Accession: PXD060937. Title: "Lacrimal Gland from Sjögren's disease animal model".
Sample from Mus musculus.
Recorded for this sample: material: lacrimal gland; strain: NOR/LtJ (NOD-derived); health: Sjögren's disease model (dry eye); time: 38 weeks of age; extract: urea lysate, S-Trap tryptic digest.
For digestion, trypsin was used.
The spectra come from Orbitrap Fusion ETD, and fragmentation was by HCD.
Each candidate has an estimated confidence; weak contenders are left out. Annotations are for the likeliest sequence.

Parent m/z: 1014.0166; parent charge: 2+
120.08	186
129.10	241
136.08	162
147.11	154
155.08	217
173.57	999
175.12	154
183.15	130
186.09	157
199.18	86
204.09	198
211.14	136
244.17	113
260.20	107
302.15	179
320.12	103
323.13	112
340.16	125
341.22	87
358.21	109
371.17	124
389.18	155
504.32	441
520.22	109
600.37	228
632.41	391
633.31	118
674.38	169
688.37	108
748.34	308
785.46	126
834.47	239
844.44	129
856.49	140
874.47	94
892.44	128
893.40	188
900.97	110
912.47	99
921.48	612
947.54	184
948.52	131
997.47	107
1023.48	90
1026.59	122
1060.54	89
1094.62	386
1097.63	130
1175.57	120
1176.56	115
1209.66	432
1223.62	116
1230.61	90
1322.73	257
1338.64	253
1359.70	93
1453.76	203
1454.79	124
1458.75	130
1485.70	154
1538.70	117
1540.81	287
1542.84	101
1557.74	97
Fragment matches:
147.11 → y1 +K
260.20 → y2 +I
504.32 → y4 +PF
632.41 → y5 +K
834.47 → y7 +SD
947.54 → y8 +L
1094.62 → y9 +F
1209.66 → y10 +D
1322.73 → y11 +L
1453.76 → y12 +M
1540.81 → y13 +S
844.44 → y14++ +F
921.48 → y16++ +PG
186.09 → b2 +AN
340.16 → b4 +PG
129.10 → y1-H2O
912.47 → y16-H2O++
323.13 → b4-NH3
155.08 → int. PG
302.15 → int. PGF
358.21 → int. PFI
389.18 → int. PGFS
520.22 → int. PGFSM
633.31 → int. PGFSML
120.08 → immonium F
Top candidate: ANPGFSMLDFLSDKPFIK
Confidence: 99%
Also possible: nothing close
Modified residues: none; Elemental formula: C95H143N21O26S; Theoretical neutral mass: 2026.0234 Da; Precursor mass error: -2.3 ppm; Source protein: Adipocyte plasma membrane-associated protein (Apmap, Q9D7N9); Species: Mus musculus; Neutral mass: 2026.019 Da; Order not shown by the fragments: A1-N2, P3-G4, S12-D13, P15-F16